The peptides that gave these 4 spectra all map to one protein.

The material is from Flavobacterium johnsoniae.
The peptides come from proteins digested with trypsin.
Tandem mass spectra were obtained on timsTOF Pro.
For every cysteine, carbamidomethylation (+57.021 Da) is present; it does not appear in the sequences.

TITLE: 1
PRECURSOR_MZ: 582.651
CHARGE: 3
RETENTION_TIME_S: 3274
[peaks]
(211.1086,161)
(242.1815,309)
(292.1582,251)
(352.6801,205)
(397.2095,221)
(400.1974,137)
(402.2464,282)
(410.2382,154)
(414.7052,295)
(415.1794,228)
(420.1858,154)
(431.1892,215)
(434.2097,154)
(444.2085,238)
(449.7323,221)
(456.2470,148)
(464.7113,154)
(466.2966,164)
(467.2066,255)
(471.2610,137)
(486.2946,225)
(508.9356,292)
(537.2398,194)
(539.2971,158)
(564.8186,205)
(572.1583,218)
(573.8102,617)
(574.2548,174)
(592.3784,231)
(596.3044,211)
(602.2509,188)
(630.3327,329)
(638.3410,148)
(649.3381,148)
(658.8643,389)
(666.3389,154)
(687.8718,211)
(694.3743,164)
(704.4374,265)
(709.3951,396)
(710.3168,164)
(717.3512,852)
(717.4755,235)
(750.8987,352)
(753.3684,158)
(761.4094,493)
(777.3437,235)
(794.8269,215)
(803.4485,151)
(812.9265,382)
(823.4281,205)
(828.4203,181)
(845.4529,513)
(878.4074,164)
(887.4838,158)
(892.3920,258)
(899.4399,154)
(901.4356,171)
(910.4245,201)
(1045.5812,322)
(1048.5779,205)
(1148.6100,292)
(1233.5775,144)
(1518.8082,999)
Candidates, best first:
#1 NLTTAVTSIKADELNR (99%)
Ions assigned:
- 402.2464: y3 +LNR
- 717.3512: y6 +ADE
- 845.4529: y7 +K
- 1045.5812: y9 +SI
- 573.8102: y10++ +T
- 658.8643: y12++ +AV
- 709.3951: y13++ +T
- 1518.8082: y14 +T
- 828.4203: y7-NH3
- 471.2610: y8-NH3++
- 750.8987: y14-H2O++
- 211.1086: b2-NH3
- 444.2085: KADE internal

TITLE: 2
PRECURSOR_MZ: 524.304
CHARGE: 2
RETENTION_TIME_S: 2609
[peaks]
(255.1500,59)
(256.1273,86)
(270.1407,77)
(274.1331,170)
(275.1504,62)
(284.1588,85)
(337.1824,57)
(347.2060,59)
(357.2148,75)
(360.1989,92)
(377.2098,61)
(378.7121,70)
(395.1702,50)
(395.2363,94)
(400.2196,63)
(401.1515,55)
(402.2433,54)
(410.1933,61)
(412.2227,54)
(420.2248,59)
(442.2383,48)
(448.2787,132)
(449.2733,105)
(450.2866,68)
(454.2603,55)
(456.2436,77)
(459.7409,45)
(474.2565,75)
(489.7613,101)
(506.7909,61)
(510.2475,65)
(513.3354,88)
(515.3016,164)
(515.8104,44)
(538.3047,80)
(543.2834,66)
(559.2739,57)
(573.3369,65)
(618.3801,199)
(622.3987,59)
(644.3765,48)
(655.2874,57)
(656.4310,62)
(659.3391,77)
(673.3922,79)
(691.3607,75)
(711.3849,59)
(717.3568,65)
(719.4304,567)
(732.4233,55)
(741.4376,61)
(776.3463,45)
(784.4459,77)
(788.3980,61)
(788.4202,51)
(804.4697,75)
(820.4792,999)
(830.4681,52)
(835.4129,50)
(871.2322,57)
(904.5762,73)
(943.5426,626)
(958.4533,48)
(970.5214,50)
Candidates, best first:
#1 NLTTAVTSIK (99%)
Ions assigned:
- 448.2787: y4
- 618.3801: y6 +AV
- 719.4304: y7 +T
- 820.4792: y8 +T
- 788.4202: b8
- 412.2227: b4-H2O
- 515.3016: precursor-H2O++

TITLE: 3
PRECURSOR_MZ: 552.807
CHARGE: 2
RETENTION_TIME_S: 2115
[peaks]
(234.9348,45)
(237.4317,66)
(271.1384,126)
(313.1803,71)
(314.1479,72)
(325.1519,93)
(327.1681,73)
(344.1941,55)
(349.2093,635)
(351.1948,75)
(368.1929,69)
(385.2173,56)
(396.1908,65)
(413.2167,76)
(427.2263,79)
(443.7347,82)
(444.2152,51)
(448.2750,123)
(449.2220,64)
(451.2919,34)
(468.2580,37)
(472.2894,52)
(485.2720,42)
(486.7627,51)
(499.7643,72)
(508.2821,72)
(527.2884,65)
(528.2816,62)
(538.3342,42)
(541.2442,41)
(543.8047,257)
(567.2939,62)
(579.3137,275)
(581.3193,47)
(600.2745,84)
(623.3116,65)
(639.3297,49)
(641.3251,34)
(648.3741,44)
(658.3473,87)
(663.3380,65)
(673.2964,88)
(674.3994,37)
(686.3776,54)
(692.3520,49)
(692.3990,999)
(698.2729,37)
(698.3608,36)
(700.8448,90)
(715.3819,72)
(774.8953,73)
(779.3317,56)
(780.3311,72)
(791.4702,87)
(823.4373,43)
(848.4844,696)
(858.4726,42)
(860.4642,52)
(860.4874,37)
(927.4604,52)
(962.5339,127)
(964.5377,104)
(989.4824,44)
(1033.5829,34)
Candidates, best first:
#1 AANGVIMVTTK (99%)
Ions assigned:
- 349.2093: y3 +TTK
- 448.2750: y4 +V
- 579.3137: y5 +M
- 692.3990: y6 +I
- 791.4702: y7 +V
- 848.4844: y8 +G
- 962.5339: y9 +N
- 1033.5829: y10 +A
- 314.1479: b4
- 413.2167: b5 +V
- 674.3994: y6-H2O
- 396.1908: b5-NH3
- 508.2821: b6-H2O
- 639.3297: b7-H2O
- 385.2173: a5
- 543.8047: precursor-H2O++
- 271.1384: NGV internal

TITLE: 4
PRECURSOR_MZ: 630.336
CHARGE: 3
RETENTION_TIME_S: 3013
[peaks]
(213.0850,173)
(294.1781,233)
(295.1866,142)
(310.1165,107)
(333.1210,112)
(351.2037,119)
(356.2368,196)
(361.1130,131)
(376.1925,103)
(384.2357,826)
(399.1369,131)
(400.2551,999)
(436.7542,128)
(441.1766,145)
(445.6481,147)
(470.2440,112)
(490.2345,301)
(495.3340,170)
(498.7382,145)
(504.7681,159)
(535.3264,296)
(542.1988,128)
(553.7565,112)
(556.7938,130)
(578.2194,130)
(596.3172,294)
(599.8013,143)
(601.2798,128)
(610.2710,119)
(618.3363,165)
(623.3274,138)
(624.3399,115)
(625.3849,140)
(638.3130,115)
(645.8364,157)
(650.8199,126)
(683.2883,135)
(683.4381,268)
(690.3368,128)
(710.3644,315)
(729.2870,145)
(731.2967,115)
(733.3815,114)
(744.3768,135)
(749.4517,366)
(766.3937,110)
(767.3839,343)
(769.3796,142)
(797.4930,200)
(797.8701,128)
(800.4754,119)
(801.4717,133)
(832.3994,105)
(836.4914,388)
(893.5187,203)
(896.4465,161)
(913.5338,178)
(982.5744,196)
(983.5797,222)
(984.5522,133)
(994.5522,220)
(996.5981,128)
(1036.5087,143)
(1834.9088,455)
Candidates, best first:
#1 RVQPDGGGQTGSTLQIFK (99%)
Ions assigned:
- 294.1781: y2 +FK
- 535.3264: y4 +QI
- 749.4517: y6 +TL
- 836.4914: y7 +S
- 893.5187: y8 +G
- 994.5522: y9 +T
- 384.2357: b3 +RVQ
- 596.3172: b5 +PD
- 710.3644: b7 +GG
- 767.3839: b8 +G
- 498.7382: b10++ +QT
- 744.3768: y15-H2O++
- 490.2345: b10-NH3++
- 356.2368: a3
- 624.3399: precursor-H2O+++

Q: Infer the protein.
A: SusC-like TonB-dependent receptor (Fjoh_3127, A5FF77).

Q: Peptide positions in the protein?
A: NLTTAVTSIK (118-127), NLTTAVTSIKADELNR (118-133), AANGVIMVTTK (217-227), RVQPDGGGQTGSTLQIFK (789-806).

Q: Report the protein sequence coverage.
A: The protein has 1003 residues and they cover 45 of them (4%).